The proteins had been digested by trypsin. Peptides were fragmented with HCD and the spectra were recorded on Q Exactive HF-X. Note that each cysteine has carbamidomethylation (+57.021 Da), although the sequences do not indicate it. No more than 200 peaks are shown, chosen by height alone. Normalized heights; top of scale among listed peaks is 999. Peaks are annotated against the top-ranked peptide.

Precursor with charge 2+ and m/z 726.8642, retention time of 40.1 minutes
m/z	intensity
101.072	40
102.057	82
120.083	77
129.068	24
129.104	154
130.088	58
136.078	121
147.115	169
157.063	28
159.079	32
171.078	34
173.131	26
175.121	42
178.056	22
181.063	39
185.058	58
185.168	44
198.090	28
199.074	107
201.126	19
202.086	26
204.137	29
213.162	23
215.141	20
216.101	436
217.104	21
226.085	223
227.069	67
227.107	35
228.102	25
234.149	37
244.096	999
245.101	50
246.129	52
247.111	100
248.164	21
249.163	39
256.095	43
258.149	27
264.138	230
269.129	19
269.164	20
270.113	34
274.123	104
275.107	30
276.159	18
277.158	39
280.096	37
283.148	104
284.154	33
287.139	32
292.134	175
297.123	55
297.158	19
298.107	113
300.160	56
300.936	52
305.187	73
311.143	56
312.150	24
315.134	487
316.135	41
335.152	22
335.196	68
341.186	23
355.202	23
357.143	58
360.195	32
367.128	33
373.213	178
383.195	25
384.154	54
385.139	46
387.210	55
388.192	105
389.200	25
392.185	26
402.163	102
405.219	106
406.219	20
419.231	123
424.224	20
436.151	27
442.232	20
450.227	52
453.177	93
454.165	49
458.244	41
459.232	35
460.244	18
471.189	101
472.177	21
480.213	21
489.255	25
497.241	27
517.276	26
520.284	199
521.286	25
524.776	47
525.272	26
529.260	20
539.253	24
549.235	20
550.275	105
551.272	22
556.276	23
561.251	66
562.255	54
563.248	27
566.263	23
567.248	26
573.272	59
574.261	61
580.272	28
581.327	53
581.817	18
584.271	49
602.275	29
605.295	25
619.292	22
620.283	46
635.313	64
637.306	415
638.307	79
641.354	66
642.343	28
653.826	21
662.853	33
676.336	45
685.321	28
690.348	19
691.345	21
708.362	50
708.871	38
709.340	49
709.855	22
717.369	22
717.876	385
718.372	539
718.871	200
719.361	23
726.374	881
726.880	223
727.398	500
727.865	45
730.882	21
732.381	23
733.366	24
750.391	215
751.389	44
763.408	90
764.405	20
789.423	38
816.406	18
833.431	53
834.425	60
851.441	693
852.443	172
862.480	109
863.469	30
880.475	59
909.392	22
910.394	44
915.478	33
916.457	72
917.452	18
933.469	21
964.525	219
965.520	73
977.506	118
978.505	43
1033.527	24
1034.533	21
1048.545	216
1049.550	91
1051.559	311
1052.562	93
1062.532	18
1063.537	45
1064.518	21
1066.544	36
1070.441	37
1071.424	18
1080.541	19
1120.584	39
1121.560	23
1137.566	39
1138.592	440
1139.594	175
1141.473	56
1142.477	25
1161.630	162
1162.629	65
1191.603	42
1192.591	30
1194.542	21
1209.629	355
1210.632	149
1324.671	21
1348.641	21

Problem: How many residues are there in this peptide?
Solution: A total of 14 residues.

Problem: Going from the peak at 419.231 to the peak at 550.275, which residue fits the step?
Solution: Peak-to-peak difference 131.044; matches methionine (M), residue mass 131.040.

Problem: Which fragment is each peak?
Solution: 244.10 b(2); 851.44 y(8); 315.13 b(3); 1138.59 y(11); 216.10 a(2); 637.31 y(6); 1209.63 y(12); 1051.56 y(10); 226.09 b(2)-H2O; 964.53 y(9); 750.39 y(7); 1139.59 y(11) M+1; 852.44 y(8) M+1; 147.12 y(1); 129.10 y(1)-H2O; 1210.63 y(12) M+1; 419.23 y(4); 298.11 b(3)-NH3; 550.28 y(5); 402.16 b(4); 471.19 b(5)-H2O; 1052.56 y(10) M+1; 102.06 immonium E; 638.31 y(6) M+1; 305.19 y(3); 965.52 y(9) M+1; 227.07 b(2)-NH3; 130.09 y(1)-NH3; 297.12 b(3)-H2O; 384.15 b(4)-H2O; 833.43 y(8)-H2O; 245.10 b(2) M+1; 584.27 b(6)-H2O; 620.28 y(6)-NH3; 385.14 b(4)-NH3; 751.39 y(7) M+1; 316.14 b(3) M+1; 1120.58 y(11)-H2O; 159.08 AS internal; 287.14 a(3); 685.32 b(7)-H2O; 173.13 SI-CO internal; 517.28 y(10)-H2O^2; 733.37 y(7)-NH3; 1121.56 y(11)-NH3; 732.38 y(7)-H2O; 619.29 y(6)-H2O; 217.10 a(2) M+1; 248.16 y(2); 472.18 b(5)-NH3; 215.14 IT internal; 201.13 SI internal

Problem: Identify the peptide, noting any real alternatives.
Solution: {"NEASSITISMNGTK": "99%"}
Probable second peptide in the scan: QYIADVKDFPEK, charge 2, m/z 726.88; its peaks: 276.16 y(2); 292.13 b(2); 373.21 y(3); 405.22 b(3); 520.28 y(4); 635.31 y(5); 763.41 y(6); 862.48 y(7); 977.51 y(8); 1048.55 y(9); 1161.63 y(10)